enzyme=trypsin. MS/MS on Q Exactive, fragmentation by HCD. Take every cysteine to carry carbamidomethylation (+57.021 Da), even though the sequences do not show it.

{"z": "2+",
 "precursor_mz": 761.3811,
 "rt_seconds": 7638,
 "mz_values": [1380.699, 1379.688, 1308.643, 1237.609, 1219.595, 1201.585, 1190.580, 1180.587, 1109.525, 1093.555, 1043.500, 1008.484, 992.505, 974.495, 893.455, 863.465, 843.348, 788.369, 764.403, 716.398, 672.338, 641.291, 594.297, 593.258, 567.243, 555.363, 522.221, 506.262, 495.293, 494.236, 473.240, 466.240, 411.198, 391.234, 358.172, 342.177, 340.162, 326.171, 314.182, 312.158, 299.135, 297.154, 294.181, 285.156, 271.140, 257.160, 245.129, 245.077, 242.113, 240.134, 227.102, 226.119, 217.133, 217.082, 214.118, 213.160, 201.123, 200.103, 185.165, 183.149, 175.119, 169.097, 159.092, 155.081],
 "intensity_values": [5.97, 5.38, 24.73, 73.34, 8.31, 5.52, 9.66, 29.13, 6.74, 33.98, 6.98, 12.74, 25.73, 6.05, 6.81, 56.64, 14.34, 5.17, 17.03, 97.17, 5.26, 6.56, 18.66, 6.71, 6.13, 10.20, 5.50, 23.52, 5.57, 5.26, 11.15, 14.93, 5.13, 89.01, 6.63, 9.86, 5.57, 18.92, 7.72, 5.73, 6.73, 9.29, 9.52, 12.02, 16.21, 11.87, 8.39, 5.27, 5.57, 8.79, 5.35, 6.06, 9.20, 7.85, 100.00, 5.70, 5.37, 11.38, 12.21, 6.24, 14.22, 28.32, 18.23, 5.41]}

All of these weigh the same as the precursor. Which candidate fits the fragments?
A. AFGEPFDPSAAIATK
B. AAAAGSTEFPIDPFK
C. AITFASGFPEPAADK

Best fit: B
Matches among the b and y ions: 0 for A, 14 for B and 0 for C.

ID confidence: 99%
Ions assigned:
  200.103 int AAG
  214.118 b3
  217.133 int FP-CO
  245.129 int FP
  257.160 a4
  271.140 int AAAG
  285.156 b4
  294.181 y2
  314.182 a5
  326.171 int PID
  342.177 b5
  391.234 y3
  411.198 b6-H2O
  473.240 int FPID
  506.262 y4
  641.291 b8-H2O
  716.398 y6
  863.465 y7
  974.495 y8-H2O
  992.505 y8
  1093.555 y9
  1180.587 y10
  1219.595 y11-H2O
  1237.609 y11
  1308.643 y12
  1379.688 y13
  1380.699 y13 M+1